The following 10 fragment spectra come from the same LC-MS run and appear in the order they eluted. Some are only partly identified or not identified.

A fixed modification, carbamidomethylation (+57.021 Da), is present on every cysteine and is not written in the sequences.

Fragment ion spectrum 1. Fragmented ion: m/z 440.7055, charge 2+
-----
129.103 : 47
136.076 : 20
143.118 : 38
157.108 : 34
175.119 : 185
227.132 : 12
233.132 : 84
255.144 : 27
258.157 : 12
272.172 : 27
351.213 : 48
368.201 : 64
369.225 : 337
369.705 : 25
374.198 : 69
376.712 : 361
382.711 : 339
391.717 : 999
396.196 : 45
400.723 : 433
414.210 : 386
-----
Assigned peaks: y1 175.119, y2 272.172, y3 369.225, b2 258.157, y1-H2O 157.108, y2-NH3 255.144, y3-H2O 351.213, b4-H3PO4 414.210, prec-H3PO4²⁺ 391.717
ID: RTSS[Phospho]PPR
Estimated probability: 0.90
Other candidates: RTS[Phospho]SPPR (prob. 0.05)

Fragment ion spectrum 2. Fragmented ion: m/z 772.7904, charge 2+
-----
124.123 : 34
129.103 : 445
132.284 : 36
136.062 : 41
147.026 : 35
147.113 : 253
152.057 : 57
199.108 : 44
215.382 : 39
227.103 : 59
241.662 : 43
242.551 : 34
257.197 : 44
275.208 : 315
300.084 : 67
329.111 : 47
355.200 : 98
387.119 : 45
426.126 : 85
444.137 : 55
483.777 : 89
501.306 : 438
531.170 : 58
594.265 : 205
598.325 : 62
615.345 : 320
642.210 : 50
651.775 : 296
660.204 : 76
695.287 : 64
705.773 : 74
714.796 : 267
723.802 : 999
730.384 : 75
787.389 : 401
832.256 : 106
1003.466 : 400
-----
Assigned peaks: y1 147.113, y2 275.208, y4 501.306, y5 615.345, y6 730.384, y7 787.389, y9 1003.466, y1-H2O 129.103, y2-H2O 257.197, y5-NH3 598.325, y11-H3PO4²⁺ 594.265, y12-H3PO4²⁺ 651.775, y13-H3PO4²⁺ 695.287, b4-H3PO4 329.111, b5-H3PO4 444.137, b6-H3PO4 531.170, b7-H3PO4 660.204, b9-H3PO4 832.256, prec-H3PO4²⁺ 723.802, internal PE-CO 199.108, internal PE 227.103, internal PEK 355.200
ID: GSDS[Phospho]DSEGDNPEKK
Estimated probability: 0.99
Other candidates: none in contention

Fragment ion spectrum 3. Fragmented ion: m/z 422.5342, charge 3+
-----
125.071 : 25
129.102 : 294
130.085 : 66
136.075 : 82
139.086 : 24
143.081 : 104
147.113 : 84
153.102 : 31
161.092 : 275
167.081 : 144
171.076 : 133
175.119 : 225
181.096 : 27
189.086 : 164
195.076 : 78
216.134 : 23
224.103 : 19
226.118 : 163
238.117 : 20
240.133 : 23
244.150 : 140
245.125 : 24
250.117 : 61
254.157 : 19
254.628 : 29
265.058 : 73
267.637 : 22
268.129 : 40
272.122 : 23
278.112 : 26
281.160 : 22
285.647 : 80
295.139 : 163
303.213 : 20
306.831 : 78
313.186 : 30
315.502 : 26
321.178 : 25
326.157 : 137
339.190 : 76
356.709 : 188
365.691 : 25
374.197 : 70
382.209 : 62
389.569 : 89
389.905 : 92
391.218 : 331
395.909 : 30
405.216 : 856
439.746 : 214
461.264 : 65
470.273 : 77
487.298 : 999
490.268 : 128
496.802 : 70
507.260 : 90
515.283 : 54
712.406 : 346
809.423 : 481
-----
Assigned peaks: y1 175.119, y2 303.213, y4 487.298, y4²⁺ 244.150, y6 712.406, y6²⁺ 356.709, y8³⁺ 326.157, b2 189.086, y4-NH3 470.273, y7-H3PO4²⁺ 391.218, y8-H3PO4²⁺ 439.746, y9-H3PO4²⁺ 490.268, b2-H2O 171.076, b3-H2O 272.122, a2 161.092, internal SK 216.134, internal PQ 226.118, internal PS[Phospho] 265.058, internal PSK 313.186
ID: TSTPS[Phospho]PQPSKR
Estimated probability: 0.99
Other candidates: none in contention

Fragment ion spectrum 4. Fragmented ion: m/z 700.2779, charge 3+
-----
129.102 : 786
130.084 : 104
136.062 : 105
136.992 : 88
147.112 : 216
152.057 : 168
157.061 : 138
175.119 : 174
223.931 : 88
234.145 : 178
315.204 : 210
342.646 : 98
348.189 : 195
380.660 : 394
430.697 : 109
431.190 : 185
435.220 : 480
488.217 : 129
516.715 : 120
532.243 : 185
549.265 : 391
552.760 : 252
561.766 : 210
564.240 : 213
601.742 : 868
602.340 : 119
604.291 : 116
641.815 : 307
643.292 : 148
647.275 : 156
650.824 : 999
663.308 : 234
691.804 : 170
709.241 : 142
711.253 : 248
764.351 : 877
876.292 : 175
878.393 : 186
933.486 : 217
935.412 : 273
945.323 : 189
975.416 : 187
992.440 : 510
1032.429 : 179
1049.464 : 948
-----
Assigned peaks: y1 147.112, y2 234.145, y3 348.189, y4 435.220, y5 549.265, y6 663.308, y7 764.351, y8 878.393, y9 935.412, y10 992.440, y11 1049.464, b6 564.240, b8 876.292, y1-H2O 129.102, y1-NH3 130.084, y5-NH3 532.243, y8-H2O²⁺ 430.697, y8-NH3²⁺ 431.190, y10-NH3 975.416, y10-NH3²⁺ 488.217, y11-NH3 1032.429, y11-NH3²⁺ 516.715, b7-H3PO4 647.275, b9-H2O 945.323
ID: KM[Oxidation]SGGST[Phospho]MSSGGGNTNNSNSK
Estimated probability: 0.40
Other candidates: KM[Oxidation]SGGS[Phospho]TMSSGGGNTNNSNSK (prob. 0.25); KM[Oxidation]S[Phospho]GGSTMSSGGGNTNNSNSK (prob. 0.20); KM[Oxidation]SGGSTMS[Phospho]SGGGNTNNSNSK (prob. 0.05)

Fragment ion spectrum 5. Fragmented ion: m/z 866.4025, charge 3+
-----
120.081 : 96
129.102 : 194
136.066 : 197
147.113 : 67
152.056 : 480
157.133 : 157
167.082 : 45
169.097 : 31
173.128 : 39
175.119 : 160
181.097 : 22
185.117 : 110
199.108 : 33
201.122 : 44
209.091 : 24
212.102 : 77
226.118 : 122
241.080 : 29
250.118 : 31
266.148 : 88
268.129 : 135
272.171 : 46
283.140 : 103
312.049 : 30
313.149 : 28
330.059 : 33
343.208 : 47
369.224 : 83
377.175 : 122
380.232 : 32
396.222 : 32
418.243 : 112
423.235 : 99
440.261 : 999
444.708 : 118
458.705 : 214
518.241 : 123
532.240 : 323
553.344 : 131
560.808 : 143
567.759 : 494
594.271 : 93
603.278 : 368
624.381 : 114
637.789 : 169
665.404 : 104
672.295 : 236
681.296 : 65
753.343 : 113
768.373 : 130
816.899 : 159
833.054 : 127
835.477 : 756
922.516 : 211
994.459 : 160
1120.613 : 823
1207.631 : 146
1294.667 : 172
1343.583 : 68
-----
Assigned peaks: y1 175.119, y3 343.208, y4 440.261, y5 553.344, y6 624.381, y8 835.477, y8²⁺ 418.243, y9 922.516, y11 1120.613, y11²⁺ 560.808, y12 1207.631, y13 1294.667, b4 313.149, y4-NH3 423.235, b8-H3PO4 753.343, b8-H3PO4²⁺ 377.175, b9-H3PO4²⁺ 458.705, b10-H3PO4²⁺ 532.240, b11-H3PO4²⁺ 567.759, b12-H3PO4²⁺ 603.278, internal PA 169.097, internal PT-H2O 181.097, internal PT 199.108, internal PN 212.102, internal PPA 266.148, internal PNA 283.140, internal PNAL 396.222, imm. F 120.081
ID: ASPGHS[Phospho]PHYFAASSPTSPNALPPAR
Estimated probability: 0.90
Other candidates: AS[Phospho]PGHSPHYFAASSPTSPNALPPAR (prob. 0.05)

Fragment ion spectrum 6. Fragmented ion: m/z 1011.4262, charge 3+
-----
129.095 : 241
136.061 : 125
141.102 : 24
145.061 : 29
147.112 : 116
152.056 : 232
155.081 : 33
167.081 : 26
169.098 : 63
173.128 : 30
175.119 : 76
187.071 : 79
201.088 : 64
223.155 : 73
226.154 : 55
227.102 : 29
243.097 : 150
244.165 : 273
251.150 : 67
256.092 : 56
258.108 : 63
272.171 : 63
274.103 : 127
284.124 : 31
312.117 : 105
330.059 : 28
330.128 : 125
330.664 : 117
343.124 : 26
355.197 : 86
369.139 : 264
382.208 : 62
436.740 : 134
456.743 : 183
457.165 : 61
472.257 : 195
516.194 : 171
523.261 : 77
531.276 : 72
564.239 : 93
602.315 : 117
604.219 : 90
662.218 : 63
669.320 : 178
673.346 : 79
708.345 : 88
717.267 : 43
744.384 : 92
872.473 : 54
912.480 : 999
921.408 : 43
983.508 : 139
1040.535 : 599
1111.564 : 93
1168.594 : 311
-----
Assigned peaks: y1 147.112, y2 244.165, y5 531.276, y6 602.315, y7 673.346, y8 744.384, y10 912.480, y10²⁺ 456.743, y11 983.508, y12 1040.535, y13 1111.564, y14 1168.594, b2 243.097, b3 330.128, b5 516.194, b8 717.267, y2-H2O 226.154, y3-H2O 355.197, b3-H2O 312.117, b4-H2O 369.139, internal AP-CO 141.102, internal SG 145.061, internal GP 155.081, internal AP 169.098, internal GE 187.071, internal AE 201.088, internal EP 227.102, internal ESG-H2O 256.092, internal GAE 258.108, internal ESG 274.103, internal PAAAA 382.208
ID: [Acetyl]-AESGESGGPPGSQDS[Phospho]AAGAEGAGAPAAAASAEPK
Estimated probability: 0.45
Other candidates: [Acetyl]-AESGESGGPPGS[Phospho]QDSAAGAEGAGAPAAAASAEPK (prob. 0.40)

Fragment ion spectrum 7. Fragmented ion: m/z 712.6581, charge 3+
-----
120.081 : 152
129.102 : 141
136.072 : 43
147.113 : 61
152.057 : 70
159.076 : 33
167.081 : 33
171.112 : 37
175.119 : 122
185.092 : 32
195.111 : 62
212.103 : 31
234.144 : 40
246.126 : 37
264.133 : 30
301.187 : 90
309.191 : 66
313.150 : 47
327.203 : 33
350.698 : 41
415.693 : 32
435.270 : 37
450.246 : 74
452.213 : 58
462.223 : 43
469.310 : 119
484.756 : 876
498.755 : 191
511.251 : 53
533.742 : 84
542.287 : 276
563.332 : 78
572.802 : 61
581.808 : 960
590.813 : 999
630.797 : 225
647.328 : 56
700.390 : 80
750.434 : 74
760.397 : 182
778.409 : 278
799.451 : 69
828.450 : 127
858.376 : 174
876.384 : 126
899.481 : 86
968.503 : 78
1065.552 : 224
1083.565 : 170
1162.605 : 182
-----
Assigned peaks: y1 175.119, y3 435.270, y4 563.332, y5 700.390, y5²⁺ 350.698, y7 828.450, y8 899.481, y8²⁺ 450.246, y9²⁺ 533.742, y11²⁺ 630.797, b3 327.203, b8 876.384, y9-H3PO4 968.503, y9-H3PO4²⁺ 484.756, y10-H3PO4 1065.552, y11-H3PO4 1162.605, y11-H3PO4²⁺ 581.808, b3-H2O 309.191, b5-H3PO4 511.251, b8-H3PO4 778.409, b8-H2O 858.376, a2 171.112, internal PP 195.111, imm. F 120.081
ID: TPKDS[Phospho]PGIPPS[Phospho]AGAHQLFR
Estimated probability: 0.75
Other candidates: T[Phospho]PKDSPGIPPS[Phospho]AGAHQLFR (prob. 0.25)

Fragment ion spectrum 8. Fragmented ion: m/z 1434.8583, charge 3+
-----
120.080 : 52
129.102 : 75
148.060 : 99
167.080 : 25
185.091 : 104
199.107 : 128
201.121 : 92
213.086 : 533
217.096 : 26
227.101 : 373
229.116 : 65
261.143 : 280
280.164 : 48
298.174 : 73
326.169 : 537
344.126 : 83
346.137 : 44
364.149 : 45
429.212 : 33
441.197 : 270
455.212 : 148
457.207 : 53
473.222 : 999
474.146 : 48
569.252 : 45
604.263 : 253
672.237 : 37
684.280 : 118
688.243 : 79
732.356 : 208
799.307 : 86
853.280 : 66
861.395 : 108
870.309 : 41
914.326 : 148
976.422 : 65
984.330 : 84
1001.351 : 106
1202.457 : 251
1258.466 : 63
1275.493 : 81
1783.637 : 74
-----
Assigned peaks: y1 148.060, y2 261.143, y4 473.222, y5 604.263, y6 732.356, y7 861.395, y8 976.422, b3 364.149, b7 870.309, b8 1001.351, y4-H2O 455.212, y11-H3PO4 1275.493, y22-H3PO4²⁺ 1202.457, b2-H2O 217.096, b3-H2O 346.137, b7-NH3 853.280, b8-NH3 984.330, b16-H2O 1783.637, internal PD-CO 185.091, internal PE-CO 199.107, internal DL-CO 201.121, internal PD 213.086, internal PE 227.101, internal DL 229.116, internal DLP 326.169, internal MPD 344.126, internal PEVD 441.197, internal MPDL 457.207, internal PEVDGA 569.252, imm. F 120.080
ID: FSEMM[Oxidation]NNMGGDEDVDLPEVDGADDDSQDS[Phospho]DDEKMPDLE
Estimated probability: 0.55
Other candidates: FSEM[Oxidation]MNNMGGDEDVDLPEVDGADDDSQDS[Phospho]DDEKMPDLE (prob. 0.35); none of these (prob. 0.10)

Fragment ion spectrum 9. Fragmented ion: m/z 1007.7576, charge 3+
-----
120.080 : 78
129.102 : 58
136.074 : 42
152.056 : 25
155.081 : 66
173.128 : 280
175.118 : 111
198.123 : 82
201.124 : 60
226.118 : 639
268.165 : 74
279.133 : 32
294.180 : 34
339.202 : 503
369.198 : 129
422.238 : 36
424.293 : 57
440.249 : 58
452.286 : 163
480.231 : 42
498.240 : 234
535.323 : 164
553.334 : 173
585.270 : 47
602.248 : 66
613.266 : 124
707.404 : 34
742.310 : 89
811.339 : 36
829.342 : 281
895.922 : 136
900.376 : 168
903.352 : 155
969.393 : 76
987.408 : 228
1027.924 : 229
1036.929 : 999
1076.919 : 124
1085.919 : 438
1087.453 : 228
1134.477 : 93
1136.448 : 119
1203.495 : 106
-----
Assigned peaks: y1 175.118, y3 369.198, y4 498.240, y5 613.266, y6 742.310, y7 829.342, y8 900.376, y9 987.408, y10 1134.477, b2 201.124, y4-H2O 480.231, y9-H2O 969.393, y11-H3PO4 1203.495, y11-H3PO4²⁺ 602.248, y20-H3PO4²⁺ 1085.919, y21-H3PO4²⁺ 1136.448, a2 173.128, internal PGL 268.165, internal PQL 339.202, internal PQLL 452.286, internal PQLLT 553.334, internal PGLMGE 585.270, imm. F 120.080
ID: TVPQLLTPGLMGES[Phospho]SES[Phospho]FSASEDEGHR
Estimated probability: 0.55
Other candidates: TVPQLLTPGLMGESS[Phospho]ES[Phospho]FSASEDEGHR (prob. 0.35); TVPQLLT[Phospho]PGLMGESSES[Phospho]FSASEDEGHR (prob. 0.05)

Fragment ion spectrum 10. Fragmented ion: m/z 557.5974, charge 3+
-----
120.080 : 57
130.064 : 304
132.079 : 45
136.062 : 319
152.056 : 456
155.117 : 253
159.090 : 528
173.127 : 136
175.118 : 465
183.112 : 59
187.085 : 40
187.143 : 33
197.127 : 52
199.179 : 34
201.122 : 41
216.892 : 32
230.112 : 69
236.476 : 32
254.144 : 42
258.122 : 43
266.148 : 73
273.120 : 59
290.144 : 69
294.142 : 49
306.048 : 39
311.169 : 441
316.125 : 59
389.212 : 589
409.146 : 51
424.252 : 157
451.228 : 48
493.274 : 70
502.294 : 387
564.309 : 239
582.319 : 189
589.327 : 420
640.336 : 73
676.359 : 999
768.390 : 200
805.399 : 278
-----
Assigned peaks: y1 175.118, y2 290.144, y3 389.212, y4 502.294, y5 589.327, y6 676.359, y7 805.399, b3 409.146, y2-NH3 273.120, b2-H3PO4 183.112, b3-H3PO4 311.169, b4-H3PO4 424.252, b6-H3PO4 582.319, internal LS-CO 173.127, internal LS 201.122, internal AW 258.122, internal WE 316.125, imm. W 159.090
ID: S[Phospho]LQLSAWESSIVDR
Estimated probability: 0.98
Other candidates: none in contention

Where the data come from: The sample is from Homo sapiens. Digestion was done with trypsin. MS used: Q Exactive Plus.